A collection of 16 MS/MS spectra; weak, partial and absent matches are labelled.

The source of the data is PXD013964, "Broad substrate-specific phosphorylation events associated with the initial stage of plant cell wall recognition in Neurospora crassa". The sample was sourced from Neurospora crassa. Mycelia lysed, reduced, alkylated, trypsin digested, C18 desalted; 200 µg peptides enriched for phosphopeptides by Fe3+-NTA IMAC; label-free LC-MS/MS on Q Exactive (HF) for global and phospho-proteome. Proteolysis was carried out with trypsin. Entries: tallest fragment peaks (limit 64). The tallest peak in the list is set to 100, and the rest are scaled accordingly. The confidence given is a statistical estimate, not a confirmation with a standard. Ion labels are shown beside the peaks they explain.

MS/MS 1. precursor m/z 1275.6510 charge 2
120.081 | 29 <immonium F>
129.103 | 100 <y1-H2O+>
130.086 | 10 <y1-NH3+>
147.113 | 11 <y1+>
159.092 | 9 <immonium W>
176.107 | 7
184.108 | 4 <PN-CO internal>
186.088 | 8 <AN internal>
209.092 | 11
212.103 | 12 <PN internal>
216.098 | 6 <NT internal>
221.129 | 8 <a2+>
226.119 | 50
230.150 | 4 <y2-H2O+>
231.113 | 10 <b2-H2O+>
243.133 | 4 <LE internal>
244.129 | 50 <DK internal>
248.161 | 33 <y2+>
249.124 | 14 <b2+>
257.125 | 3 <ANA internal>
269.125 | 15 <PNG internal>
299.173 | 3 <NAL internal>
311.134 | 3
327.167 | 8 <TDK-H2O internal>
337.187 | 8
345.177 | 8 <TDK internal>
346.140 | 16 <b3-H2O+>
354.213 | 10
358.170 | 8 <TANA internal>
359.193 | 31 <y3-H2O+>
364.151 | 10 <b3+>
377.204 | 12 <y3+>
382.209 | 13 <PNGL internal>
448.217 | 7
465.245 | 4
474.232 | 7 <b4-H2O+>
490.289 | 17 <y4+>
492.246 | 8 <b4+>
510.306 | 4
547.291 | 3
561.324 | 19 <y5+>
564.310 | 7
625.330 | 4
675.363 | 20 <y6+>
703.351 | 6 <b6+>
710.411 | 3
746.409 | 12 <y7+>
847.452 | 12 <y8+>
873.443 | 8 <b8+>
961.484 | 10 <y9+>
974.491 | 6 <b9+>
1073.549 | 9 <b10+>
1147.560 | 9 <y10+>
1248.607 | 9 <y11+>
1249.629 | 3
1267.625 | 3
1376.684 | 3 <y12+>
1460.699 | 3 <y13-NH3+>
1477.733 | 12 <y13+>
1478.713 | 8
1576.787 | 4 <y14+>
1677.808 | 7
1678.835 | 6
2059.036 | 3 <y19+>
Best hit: FTDKPNGLTVTQTWNTANALETK (99%)
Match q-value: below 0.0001
Species: Neurospora crassa
Residues the ladder does not order: F1-T2, P5-N6, G7-L8

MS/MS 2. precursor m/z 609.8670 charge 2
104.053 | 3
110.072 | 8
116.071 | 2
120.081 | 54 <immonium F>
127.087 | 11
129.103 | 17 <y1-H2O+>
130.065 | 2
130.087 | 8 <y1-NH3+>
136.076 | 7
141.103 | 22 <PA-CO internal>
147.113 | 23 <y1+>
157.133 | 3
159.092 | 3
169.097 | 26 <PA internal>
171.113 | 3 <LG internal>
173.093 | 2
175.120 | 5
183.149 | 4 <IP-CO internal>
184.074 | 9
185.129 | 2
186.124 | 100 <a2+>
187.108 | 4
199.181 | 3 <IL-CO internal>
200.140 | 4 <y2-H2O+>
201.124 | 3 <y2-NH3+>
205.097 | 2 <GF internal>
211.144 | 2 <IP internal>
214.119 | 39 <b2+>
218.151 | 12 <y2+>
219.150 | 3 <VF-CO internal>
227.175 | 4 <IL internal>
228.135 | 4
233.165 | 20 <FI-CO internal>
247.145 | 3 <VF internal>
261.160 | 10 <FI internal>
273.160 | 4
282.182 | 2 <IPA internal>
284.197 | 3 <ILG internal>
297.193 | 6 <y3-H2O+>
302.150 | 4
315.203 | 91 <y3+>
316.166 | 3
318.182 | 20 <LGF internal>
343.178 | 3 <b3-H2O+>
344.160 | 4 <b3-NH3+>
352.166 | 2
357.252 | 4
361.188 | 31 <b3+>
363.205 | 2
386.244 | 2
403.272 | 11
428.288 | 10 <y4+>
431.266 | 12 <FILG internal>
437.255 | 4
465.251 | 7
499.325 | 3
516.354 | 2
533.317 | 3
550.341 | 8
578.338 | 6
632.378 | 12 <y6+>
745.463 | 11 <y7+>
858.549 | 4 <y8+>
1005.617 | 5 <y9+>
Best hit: NVFILGFIPAK (99%)
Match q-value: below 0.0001
Species: Neurospora crassa
Residues the ladder does not order: N1-V2, G6-F7

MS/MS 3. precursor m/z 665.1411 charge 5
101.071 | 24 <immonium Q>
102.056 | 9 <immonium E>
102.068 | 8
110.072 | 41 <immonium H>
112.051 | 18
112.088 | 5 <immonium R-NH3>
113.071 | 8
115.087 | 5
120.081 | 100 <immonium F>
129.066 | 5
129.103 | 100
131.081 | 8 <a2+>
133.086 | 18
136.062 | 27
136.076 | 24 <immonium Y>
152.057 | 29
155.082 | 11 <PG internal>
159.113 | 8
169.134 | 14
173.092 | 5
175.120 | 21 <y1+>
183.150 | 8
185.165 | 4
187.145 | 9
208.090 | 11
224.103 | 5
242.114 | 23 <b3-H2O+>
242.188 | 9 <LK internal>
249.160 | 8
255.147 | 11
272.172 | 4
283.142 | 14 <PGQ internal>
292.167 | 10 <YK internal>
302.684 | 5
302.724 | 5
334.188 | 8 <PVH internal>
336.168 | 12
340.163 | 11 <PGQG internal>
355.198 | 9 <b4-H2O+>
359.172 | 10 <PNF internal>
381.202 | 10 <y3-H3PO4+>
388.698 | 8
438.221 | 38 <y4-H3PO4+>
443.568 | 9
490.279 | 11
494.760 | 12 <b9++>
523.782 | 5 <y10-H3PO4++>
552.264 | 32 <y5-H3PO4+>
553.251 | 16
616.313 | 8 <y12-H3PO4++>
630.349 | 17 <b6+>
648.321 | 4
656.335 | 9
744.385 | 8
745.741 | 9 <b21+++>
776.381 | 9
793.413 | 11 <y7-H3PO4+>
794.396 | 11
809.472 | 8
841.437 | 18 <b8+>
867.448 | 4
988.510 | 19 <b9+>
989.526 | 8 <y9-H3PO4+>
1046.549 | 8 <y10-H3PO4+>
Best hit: GTTLKEPNFVLYKPVHAPGQGPVQLNGHS[Phospho]R (90%)
Species: Neurospora crassa
Residues the ladder does not order: G1-E6, P7-N8, V10-G21, P22-S29

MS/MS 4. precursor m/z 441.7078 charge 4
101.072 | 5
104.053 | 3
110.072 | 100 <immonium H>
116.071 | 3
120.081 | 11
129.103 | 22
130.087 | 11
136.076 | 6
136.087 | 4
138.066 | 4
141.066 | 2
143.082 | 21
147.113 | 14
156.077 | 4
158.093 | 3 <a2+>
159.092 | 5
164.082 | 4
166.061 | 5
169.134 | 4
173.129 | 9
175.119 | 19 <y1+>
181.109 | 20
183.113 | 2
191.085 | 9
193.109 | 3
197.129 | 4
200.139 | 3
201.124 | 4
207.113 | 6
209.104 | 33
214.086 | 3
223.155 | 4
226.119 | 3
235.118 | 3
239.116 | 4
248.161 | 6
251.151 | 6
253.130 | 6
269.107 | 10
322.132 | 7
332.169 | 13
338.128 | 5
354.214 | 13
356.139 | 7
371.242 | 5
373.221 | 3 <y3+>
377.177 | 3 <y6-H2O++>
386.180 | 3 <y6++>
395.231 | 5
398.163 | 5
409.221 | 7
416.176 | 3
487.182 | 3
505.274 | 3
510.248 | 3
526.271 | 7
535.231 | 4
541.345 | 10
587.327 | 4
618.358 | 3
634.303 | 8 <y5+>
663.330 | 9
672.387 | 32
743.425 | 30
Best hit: ANIHLDDDVHTC[Carbamidomethyl]PTR (65%)

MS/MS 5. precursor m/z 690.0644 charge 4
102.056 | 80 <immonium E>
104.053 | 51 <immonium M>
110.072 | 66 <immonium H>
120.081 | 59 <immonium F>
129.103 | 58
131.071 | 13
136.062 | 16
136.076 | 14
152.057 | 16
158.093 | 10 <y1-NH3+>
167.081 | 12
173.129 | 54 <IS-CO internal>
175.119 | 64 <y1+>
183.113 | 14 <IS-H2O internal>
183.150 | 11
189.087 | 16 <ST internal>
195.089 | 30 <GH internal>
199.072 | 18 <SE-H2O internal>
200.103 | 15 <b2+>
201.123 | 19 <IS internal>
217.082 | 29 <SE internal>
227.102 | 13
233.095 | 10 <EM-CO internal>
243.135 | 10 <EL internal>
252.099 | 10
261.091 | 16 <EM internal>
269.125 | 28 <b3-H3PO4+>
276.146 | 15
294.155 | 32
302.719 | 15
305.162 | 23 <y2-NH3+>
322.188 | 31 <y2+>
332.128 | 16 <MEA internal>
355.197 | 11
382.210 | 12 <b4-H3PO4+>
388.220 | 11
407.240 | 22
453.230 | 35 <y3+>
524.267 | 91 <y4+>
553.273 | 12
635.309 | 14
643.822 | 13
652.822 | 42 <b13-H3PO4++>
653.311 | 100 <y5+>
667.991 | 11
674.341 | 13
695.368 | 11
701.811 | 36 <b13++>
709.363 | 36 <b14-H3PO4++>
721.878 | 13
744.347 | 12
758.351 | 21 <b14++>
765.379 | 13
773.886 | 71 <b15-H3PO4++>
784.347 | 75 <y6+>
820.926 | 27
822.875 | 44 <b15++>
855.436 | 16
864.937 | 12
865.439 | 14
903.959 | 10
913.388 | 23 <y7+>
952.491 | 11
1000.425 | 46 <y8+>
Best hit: AQS[Phospho]LAGHRPSSTELEISEMEAMFR (65%); or AQSLAGHRPS[Phospho]STELEISEMEAMFR (15%); or AQSLAGHRPSS[Phospho]TELEISEMEAMFR (15%)
The peaks do not settle the modification site.
Species: Neurospora crassa

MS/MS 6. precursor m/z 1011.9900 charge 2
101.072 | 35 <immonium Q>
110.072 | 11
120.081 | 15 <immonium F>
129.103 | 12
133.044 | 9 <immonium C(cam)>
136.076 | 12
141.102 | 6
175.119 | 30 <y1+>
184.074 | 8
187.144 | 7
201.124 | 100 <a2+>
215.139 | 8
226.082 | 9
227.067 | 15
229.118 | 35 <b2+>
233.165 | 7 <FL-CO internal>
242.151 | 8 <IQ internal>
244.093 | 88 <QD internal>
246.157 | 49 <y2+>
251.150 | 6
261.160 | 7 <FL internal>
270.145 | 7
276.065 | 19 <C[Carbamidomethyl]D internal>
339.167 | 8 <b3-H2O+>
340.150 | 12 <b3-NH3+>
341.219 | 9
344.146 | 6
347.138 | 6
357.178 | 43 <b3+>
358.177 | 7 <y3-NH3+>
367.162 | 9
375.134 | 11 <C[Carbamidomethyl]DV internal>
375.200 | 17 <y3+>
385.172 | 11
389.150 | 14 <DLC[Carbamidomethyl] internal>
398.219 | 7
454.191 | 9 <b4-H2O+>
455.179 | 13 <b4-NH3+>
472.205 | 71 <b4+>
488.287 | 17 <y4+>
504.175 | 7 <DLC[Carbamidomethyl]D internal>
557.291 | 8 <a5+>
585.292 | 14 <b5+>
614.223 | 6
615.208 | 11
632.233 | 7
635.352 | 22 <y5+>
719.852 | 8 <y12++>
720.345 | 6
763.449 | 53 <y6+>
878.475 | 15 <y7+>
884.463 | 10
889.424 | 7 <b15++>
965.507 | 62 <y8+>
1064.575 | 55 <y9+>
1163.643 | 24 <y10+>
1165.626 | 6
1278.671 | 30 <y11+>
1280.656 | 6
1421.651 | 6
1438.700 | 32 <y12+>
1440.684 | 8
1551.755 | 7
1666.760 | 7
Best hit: DIQDLC[Carbamidomethyl]DVVSDKFLEAR (99%)
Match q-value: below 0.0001
Species: Neurospora crassa
Residues the ladder does not order: D1-I2

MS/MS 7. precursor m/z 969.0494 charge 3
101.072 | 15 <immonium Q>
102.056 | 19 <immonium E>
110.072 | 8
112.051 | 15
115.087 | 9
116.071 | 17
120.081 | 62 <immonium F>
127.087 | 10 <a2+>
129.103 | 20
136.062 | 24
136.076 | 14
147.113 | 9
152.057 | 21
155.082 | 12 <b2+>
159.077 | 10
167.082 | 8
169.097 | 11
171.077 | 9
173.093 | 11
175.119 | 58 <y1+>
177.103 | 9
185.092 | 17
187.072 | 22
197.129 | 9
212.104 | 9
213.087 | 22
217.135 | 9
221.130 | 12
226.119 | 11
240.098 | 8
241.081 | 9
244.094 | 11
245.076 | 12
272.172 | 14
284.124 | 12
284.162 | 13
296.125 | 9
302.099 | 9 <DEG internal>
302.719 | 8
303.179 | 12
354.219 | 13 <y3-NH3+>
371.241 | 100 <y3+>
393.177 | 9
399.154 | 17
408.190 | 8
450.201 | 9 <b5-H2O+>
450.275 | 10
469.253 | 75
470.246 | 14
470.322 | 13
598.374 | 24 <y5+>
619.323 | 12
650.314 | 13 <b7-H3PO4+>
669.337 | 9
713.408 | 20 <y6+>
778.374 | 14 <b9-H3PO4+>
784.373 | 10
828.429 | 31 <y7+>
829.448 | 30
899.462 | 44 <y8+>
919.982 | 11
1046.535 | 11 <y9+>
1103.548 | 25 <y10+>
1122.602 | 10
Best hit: GPPSES[Phospho]LGAAS[Phospho]EDEGEEGFADDQVPVR (55%); or GPPS[Phospho]ESLGAAS[Phospho]EDEGEEGFADDQVPVR (35%)
The peaks do not settle the modification site.
Species: Neurospora crassa

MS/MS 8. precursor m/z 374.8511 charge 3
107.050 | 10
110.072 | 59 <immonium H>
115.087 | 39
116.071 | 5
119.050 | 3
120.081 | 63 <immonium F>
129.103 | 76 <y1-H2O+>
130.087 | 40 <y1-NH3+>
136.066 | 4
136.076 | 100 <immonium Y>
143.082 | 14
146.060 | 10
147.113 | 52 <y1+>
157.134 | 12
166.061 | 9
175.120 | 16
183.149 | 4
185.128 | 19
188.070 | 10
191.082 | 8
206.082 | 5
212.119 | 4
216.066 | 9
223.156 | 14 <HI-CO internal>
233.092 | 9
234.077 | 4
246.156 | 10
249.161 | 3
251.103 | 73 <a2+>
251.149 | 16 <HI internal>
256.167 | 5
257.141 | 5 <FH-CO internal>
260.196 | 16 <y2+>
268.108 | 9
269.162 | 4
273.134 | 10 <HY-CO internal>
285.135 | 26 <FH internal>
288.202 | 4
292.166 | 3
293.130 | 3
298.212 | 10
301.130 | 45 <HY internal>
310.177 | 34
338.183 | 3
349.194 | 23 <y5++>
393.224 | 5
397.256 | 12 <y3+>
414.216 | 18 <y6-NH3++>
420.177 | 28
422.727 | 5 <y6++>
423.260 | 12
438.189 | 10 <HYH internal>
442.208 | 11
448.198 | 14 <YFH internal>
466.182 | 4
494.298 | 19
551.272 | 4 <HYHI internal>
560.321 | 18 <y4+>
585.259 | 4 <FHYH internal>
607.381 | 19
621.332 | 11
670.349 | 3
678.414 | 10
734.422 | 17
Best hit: DYFHYHIK (99%)
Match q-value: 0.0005
Species: Neurospora crassa
Residues the ladder does not order: D1-Y2

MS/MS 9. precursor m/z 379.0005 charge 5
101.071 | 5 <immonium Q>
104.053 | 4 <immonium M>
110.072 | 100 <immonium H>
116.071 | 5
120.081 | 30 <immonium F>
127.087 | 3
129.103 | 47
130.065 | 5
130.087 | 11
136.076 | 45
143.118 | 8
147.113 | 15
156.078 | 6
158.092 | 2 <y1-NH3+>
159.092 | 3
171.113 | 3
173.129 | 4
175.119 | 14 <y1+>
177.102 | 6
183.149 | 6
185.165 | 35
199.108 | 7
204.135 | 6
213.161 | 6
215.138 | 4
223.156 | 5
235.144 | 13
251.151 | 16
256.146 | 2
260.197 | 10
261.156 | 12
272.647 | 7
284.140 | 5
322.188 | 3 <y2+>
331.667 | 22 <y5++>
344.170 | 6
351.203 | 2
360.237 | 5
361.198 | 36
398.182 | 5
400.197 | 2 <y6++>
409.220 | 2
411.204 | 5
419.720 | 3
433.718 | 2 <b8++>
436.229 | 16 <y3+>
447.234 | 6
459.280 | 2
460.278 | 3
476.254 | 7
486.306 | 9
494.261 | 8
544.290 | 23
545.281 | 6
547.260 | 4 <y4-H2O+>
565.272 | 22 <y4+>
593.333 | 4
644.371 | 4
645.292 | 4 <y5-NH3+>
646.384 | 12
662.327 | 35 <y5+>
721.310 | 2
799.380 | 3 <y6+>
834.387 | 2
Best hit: IKQGNMHGILHPENFR (90%)
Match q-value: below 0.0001
Species: Neurospora crassa
Residues the ladder does not order: I1-G8

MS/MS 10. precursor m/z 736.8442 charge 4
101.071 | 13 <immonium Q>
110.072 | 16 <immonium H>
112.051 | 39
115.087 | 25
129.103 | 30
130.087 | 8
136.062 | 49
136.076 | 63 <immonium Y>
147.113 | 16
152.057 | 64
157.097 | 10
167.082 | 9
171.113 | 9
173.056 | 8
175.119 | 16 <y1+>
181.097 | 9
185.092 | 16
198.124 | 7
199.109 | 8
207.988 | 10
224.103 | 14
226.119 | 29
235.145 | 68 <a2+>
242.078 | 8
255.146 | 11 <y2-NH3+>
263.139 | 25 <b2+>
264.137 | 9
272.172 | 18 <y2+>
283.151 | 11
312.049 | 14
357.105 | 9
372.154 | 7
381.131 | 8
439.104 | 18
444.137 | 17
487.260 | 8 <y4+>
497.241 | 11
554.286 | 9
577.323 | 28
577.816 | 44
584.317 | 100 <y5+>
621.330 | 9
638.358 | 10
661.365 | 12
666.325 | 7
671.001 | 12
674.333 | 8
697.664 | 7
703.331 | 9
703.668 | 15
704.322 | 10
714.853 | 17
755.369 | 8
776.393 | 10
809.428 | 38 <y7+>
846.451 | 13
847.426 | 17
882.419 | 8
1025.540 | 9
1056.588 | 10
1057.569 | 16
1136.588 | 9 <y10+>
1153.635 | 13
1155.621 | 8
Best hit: YVTSNS[Phospho]PTSPTTVQQHAQQPQPSQPR (35%); or YVTSNSPTS[Phospho]PTTVQQHAQQPQPSQPR (30%); or YVTS[Phospho]NSPTSPTTVQQHAQQPQPSQPR (10%); or YVTSNSPTSPTT[Phospho]VQQHAQQPQPSQPR (5%)
The peaks do not settle the modification site.

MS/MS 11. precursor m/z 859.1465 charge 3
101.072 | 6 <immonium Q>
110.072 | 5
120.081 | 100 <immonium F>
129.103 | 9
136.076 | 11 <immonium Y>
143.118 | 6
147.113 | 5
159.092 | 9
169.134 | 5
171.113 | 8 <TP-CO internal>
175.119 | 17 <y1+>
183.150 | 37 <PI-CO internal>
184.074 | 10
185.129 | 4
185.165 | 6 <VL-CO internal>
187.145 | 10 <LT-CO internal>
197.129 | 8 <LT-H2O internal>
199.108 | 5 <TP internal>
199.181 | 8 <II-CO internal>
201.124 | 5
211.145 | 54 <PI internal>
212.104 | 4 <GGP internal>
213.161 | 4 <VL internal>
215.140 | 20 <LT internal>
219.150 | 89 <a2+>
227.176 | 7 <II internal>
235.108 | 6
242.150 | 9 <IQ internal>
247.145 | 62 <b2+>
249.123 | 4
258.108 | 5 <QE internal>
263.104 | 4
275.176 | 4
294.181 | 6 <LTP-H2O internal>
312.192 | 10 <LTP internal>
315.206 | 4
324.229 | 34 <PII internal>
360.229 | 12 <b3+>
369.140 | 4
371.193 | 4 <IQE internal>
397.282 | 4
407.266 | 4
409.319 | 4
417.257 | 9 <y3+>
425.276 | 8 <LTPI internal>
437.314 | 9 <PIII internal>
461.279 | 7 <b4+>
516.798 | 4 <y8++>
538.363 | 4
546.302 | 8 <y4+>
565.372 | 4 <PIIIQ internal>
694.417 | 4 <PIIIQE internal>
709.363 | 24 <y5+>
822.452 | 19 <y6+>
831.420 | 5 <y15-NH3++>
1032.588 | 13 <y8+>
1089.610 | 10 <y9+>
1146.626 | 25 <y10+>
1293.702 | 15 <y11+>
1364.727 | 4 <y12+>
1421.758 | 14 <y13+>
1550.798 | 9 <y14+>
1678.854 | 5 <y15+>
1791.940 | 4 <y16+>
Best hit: FVLTPIIIQEGAFGGPIIYENKR (99%)
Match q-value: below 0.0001
Species: Neurospora crassa
Residues the ladder does not order: F1-V2, P5-I7, P16-I17, N21-K22

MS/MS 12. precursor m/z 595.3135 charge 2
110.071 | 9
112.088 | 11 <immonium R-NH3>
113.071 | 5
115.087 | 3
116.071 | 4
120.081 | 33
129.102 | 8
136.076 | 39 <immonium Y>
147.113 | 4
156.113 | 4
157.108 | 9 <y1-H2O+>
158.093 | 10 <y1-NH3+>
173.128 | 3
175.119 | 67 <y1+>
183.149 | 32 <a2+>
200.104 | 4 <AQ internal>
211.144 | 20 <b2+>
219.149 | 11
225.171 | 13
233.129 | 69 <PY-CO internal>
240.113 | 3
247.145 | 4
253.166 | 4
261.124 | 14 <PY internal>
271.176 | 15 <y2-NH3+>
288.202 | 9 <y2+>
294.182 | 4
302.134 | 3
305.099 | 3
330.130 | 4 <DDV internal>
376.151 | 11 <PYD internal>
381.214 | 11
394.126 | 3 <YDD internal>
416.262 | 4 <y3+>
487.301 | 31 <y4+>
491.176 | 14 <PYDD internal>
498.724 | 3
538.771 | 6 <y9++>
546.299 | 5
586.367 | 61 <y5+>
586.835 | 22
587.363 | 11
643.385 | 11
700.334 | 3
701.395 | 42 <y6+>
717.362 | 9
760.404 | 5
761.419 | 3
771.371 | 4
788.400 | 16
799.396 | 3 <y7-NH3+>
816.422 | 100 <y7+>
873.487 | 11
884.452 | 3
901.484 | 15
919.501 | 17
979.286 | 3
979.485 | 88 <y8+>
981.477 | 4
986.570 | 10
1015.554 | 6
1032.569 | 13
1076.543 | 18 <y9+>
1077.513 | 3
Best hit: LPYDDVAQLR (99%)
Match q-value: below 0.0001
Species: Neurospora crassa
Residues the ladder does not order: none

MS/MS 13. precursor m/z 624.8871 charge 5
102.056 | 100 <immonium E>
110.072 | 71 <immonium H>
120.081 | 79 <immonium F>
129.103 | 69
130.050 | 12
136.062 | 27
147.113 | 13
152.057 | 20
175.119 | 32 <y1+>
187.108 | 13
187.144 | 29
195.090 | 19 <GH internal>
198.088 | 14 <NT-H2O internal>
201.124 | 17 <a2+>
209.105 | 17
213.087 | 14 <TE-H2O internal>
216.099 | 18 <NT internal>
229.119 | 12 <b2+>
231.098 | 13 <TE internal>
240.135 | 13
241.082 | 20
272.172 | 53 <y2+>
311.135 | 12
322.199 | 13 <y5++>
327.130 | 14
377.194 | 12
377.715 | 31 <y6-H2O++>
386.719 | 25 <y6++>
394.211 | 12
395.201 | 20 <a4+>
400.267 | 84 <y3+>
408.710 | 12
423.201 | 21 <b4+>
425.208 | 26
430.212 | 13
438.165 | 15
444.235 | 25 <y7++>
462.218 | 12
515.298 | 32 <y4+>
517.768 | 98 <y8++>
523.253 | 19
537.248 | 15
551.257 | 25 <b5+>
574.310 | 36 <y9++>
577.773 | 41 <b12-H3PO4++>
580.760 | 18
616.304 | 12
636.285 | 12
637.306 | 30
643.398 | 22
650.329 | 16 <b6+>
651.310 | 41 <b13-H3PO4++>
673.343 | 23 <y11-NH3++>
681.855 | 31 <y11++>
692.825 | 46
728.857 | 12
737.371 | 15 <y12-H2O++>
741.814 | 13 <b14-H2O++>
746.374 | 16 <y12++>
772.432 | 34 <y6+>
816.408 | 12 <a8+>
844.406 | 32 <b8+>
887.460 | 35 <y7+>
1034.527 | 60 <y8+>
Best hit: IDGHQVGHPSGS[Phospho]FTEENTIFDEKDKPR (55%); or IDGHQVGHPS[Phospho]GSFTEENTIFDEKDKPR (35%); or IDGHQVGHPSGSFT[Phospho]EENTIFDEKDKPR (10%)
The peaks do not settle the modification site.
Species: Neurospora crassa

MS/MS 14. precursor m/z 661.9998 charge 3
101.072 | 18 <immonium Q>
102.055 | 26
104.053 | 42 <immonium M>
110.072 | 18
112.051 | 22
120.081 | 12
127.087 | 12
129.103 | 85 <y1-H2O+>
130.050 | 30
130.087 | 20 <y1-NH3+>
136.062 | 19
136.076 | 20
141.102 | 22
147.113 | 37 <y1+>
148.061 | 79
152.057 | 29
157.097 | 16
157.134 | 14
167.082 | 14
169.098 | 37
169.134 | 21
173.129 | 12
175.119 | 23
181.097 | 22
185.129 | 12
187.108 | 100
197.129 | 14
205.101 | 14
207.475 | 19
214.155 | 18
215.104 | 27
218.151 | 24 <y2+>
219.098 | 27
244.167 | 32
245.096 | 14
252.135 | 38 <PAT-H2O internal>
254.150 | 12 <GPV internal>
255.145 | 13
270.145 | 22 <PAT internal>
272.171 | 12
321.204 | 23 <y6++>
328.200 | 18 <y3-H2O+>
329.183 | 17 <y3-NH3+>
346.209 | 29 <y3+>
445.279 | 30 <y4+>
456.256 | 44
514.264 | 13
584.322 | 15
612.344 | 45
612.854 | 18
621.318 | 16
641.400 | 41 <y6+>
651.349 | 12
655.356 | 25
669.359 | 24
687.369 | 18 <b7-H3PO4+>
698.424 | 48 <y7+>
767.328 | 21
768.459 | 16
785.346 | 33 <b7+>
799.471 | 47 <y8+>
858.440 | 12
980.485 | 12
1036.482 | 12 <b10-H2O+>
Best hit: KTSTS[Phospho]SLPATMTGPVVQAK (25%); or KTS[Phospho]TSSLPATMTGPVVQAK (20%); or KTSTSS[Phospho]LPATMTGPVVQAK (15%); or KTST[Phospho]SSLPATMTGPVVQAK (10%)
The peaks do not settle the modification site.

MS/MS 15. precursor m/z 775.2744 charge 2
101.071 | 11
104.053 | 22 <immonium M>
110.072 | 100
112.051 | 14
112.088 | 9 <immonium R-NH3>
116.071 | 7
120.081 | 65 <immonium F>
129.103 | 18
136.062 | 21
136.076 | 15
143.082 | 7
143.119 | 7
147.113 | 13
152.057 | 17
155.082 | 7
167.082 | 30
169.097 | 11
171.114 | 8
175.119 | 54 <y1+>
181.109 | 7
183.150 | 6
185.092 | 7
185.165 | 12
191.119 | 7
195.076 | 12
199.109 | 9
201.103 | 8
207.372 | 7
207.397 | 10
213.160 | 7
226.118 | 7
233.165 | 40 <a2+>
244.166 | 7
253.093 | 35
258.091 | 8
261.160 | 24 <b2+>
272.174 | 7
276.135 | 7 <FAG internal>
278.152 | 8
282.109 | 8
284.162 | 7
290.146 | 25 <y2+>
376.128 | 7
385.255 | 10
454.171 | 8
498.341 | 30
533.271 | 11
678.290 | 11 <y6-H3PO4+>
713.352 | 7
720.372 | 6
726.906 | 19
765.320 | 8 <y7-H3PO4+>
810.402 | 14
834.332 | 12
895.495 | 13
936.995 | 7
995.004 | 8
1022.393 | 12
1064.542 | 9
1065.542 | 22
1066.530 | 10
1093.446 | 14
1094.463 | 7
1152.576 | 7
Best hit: IFAGMS[Phospho]SGS[Phospho]FDDR (60%); or IFAGMS[Phospho]S[Phospho]GSFDDR (25%)
The peaks do not settle the modification site.
Species: Neurospora crassa

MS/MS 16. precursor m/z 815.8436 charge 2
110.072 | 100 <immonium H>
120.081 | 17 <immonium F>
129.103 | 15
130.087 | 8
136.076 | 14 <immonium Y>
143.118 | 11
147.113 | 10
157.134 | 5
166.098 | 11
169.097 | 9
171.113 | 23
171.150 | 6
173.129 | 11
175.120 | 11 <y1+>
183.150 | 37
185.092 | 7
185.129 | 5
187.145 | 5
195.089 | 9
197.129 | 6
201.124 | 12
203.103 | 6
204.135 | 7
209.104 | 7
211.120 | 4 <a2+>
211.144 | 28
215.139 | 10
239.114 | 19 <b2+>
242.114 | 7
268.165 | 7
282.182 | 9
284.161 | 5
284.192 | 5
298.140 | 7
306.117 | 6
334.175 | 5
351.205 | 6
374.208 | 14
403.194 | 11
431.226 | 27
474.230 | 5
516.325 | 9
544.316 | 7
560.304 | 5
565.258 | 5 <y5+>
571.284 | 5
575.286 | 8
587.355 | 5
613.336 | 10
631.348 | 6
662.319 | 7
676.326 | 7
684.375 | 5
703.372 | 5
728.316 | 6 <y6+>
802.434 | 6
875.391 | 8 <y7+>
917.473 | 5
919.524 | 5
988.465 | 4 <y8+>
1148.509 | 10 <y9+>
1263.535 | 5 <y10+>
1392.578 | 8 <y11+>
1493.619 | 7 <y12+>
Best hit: HTEDC[Carbamidomethyl]LFYMAGMR (99%)
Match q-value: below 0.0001
Residues the ladder does not order: M9-M12